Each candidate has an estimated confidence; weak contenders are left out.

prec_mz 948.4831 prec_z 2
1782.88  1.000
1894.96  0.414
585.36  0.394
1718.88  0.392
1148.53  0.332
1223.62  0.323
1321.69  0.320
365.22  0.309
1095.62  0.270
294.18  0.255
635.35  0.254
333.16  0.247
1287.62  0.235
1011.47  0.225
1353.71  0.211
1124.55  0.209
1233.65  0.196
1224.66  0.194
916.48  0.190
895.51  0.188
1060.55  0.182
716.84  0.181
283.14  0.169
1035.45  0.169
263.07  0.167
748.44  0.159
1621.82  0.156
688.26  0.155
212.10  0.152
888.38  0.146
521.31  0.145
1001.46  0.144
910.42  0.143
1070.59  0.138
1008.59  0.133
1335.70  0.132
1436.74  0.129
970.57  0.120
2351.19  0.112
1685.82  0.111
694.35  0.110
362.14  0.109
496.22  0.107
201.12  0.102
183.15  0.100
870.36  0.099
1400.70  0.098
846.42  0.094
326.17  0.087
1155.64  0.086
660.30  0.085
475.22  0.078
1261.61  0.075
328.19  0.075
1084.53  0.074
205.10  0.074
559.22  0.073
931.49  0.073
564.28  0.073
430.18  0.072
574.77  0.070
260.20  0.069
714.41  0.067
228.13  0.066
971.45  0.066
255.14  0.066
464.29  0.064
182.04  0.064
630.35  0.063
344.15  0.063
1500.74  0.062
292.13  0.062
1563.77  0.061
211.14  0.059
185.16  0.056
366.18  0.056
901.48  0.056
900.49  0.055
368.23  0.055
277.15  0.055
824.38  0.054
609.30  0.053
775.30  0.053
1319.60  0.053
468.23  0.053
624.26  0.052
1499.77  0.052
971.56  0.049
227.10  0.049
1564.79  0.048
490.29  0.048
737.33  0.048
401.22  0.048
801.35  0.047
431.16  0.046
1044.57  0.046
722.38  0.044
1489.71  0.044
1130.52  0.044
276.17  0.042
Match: IPGGAM[+15.9949]EESLFINGVAFK
Conf.: 0.99
Mods: oxidation on M6
Monoisotopic mass: 1894.9499 Da
Mass error: +0.9 ppm
Explained intensity: 48%
Protein match: T-complex protein 1 subunit eta (CCT7, P42943)
Taxon: Saccharomyces cerevisiae
Observed mass: 1894.952 Da
Annotation: y17 at 1782.88, y17-CH4SO at 1718.88, b11 at 1148.53, y3 at 365.22, y10 at 1095.62, y2 at 294.18, y6 at 635.35, y12 at 1353.71, y11 at 1224.66, parent-CH4SO++ at 916.48, y8 at 895.51, internal PGGA at 283.14, y7 at 748.44, y16-CH4SO at 1621.82, internal PGG at 212.10, b9 at 888.38, y5 at 521.31, b10 at 1001.46, y9 at 1008.59, y12-H2O at 1335.70, y13-CH4SO at 1436.74, y16 at 1685.82, a2 at 183.15, b9-H2O at 870.36, b12 at 1261.61, b11-CH4SO at 1084.53, internal PGGAM[+15.9949]E at 559.22, internal PGGAM[+15.9949] at 430.18, internal GVA at 228.13, y4 at 464.29, y13 at 1500.74, b2 at 211.14, y2-NH3 at 277.15, b9-CH4SO at 824.38, y15-CH4SO at 1564.79, b8 at 801.35, b11-H2O at 1130.52, y2-H2O at 276.17

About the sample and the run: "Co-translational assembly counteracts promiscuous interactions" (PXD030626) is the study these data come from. Sample: Saccharomyces cerevisiae. Sample details: material: affinity pull-down eluate. Proteolysis: trypsin. The spectra were recorded on Orbitrap Fusion Lumos. Charge deconvolution was applied to those fragments whose charge was readable.